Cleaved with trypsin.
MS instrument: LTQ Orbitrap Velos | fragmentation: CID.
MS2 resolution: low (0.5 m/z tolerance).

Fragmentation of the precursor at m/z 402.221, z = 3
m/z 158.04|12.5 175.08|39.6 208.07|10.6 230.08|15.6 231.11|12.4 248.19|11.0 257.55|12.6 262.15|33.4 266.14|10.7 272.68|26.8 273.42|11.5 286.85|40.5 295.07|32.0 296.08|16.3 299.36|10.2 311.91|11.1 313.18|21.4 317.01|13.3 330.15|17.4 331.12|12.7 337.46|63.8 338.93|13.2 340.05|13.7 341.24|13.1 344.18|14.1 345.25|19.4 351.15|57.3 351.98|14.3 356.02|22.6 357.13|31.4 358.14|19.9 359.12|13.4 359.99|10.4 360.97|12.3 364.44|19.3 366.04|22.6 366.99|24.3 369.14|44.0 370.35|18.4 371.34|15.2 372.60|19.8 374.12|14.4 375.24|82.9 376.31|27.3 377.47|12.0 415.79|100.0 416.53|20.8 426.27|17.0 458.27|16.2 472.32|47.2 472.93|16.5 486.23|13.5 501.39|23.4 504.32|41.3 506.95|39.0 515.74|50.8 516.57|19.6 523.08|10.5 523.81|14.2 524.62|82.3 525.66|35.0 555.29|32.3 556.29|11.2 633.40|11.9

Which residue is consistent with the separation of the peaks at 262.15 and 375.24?
Gap 113.09: leucine or isoleucine (L/I), residue mass 113.08.

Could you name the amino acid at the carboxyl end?
It is arginine (R).

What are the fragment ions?
175.08  y1
262.15  y2
286.85  b3++
351.15  b4++
375.24  y3
376.31  y3 isotope
415.79  b5++
472.32  b6++
504.32  y4
515.74  b7++
633.40  y5

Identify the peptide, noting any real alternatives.
(+229.16)-RGEEELSR
Assignment confidence: high, 99%

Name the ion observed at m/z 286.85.
m/z 286.85 represents b3++, namely the first 3 residues (RGE), charge 2+.

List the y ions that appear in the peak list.
y1, y2, y3, y4 and y5.

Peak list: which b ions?
b3, b4, b5, b6 and b7.

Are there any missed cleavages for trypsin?
Yes, 1; the enzyme did not cut after R1.